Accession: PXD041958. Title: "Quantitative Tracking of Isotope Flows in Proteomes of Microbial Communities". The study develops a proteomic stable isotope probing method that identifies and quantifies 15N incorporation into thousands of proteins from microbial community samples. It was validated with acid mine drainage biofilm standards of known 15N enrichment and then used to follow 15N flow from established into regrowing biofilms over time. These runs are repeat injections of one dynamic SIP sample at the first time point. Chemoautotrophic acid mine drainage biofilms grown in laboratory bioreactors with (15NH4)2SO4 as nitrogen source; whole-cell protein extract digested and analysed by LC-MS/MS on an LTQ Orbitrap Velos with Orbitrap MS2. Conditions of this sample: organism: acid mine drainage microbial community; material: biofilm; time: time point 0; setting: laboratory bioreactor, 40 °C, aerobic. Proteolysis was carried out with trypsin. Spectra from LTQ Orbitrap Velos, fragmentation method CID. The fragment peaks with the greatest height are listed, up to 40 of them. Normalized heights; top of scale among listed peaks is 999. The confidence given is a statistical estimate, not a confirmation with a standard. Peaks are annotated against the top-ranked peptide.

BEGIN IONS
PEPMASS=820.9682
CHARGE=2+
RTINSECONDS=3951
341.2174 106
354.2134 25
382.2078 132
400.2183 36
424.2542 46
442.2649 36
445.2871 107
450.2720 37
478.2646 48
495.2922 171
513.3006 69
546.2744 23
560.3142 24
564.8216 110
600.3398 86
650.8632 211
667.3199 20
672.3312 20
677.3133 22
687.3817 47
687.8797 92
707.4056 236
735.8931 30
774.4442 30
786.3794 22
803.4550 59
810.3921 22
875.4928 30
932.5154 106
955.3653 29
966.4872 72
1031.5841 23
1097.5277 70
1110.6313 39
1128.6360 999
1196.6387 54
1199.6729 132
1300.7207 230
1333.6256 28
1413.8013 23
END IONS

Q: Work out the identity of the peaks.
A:
341.2174: b3
424.2542: b4-H2O
442.2649: b4
445.2871: y4
495.2922: b5-H2O
513.3006: b5
560.3142: y5
564.8216: y11++
600.3398: y12++
650.8632: y13++
707.4056: y14++
774.4442: y7
875.4928: y8
932.5154: y9
1031.5841: y10
1110.6313: y11-H2O
1128.6360: y11
1199.6729: y12
1300.7207: y13
1413.8013: y14

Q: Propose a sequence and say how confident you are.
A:
- NLITAPVGTTLDAAKR (secure, 99%)

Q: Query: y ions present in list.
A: y4, y5, y7, y8, y9, y10, y11, y12, y13 and y14.